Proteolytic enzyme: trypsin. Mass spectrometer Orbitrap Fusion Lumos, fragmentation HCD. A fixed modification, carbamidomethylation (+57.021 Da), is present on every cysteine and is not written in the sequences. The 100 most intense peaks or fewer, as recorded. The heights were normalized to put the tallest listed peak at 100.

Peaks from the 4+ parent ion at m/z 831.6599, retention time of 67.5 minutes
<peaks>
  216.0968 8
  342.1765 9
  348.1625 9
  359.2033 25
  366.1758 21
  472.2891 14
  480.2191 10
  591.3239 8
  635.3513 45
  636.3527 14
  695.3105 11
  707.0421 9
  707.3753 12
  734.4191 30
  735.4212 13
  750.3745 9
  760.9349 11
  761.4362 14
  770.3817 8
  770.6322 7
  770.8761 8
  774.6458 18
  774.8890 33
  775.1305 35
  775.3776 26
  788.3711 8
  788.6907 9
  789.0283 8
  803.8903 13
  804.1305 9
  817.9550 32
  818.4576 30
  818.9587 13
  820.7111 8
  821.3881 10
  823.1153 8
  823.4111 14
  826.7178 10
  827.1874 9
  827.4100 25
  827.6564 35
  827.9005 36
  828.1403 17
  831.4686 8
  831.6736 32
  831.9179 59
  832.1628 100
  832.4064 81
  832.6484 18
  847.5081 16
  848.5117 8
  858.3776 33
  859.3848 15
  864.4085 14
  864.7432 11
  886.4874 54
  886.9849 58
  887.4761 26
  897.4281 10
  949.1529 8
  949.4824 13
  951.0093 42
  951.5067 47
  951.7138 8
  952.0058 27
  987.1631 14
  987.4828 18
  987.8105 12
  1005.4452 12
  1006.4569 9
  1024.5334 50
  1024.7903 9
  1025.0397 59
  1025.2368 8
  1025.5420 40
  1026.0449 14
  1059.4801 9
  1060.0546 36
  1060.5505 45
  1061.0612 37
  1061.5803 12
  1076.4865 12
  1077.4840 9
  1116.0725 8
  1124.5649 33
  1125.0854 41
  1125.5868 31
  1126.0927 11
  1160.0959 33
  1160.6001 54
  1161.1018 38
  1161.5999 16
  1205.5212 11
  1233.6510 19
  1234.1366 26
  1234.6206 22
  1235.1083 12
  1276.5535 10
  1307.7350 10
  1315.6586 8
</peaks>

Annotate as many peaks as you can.
359.2033 -> y3+, 472.2891 -> y4+, 635.3513 -> y5+, 734.4191 -> y6+, 847.5081 -> y7+, 1307.7350 -> y11+, 760.9349 -> y13++, 817.9550 -> y14++, 886.4874 -> y15++, 591.3239 -> y15+++, 951.0093 -> y16++, 1024.5334 -> y17++, 1060.0546 -> y18++, 707.0421 -> y18+++, 1124.5649 -> y19++, 1160.0959 -> y20++, 1233.6510 -> y21++, 366.1758 -> b3+, 480.2191 -> b4+, 695.3105 -> b6+, 348.1625 -> b6++, 858.3776 -> b7+, 1005.4452 -> b8+, 1076.4865 -> b9+, 1205.5212 -> b10+, 1276.5535 -> b11+, 788.6907 -> b20+++, 342.1765 -> y3-NH3+, 1116.0725 -> y19-NH3++, 827.4100 -> p-NH3++++, 216.0968 -> internal NT, 636.3527 -> y5+ isotope, 707.3753 -> y18+++ isotope, 735.4212 -> y6+ isotope, 761.4362 -> y13++ isotope, 789.0283 -> b20+++ isotope, 818.4576 -> y14++ isotope, 818.9587 -> y14++ 2nd isotope, 827.6564 -> p-NH3++++ isotope, 827.9005 -> p-NH3++++ 2nd isotope, 848.5117 -> y7+ isotope, 859.3848 -> b7+ isotope, 886.9849 -> y15++ isotope, 951.5067 -> y16++ isotope, 952.0058 -> y16++ 2nd isotope, 1006.4569 -> b8+ isotope, 1025.0397 -> y17++ isotope, 1025.5420 -> y17++ 2nd isotope, 1026.0449 -> y17++ 3rd isotope, 1060.5505 -> y18++ isotope, 1061.0612 -> y18++ 2nd isotope, 1077.4840 -> b9+ isotope, 1160.6001 -> y20++ isotope, 1161.1018 -> y20++ 2nd isotope, 1161.5999 -> y20++ 3rd isotope

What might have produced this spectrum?
LDHNTNYFAEAFEHNGRPYSLLVYIPSR
Confidence in the match: 99%

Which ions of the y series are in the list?
y3, y4, y5, y6, y7, y11, y13, y14, y15, y16, y17, y18, y19, y20 and y21.

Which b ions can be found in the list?
b3, b4, b6, b7, b8, b9, b10, b11 and b20.

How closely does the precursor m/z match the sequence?
Computed m/z 831.6613, giving -1.6 ppm error.

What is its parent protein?
1,4-alpha-glucan-branching enzyme (Gbe1, Q9D6Y9), residues 663 to 690.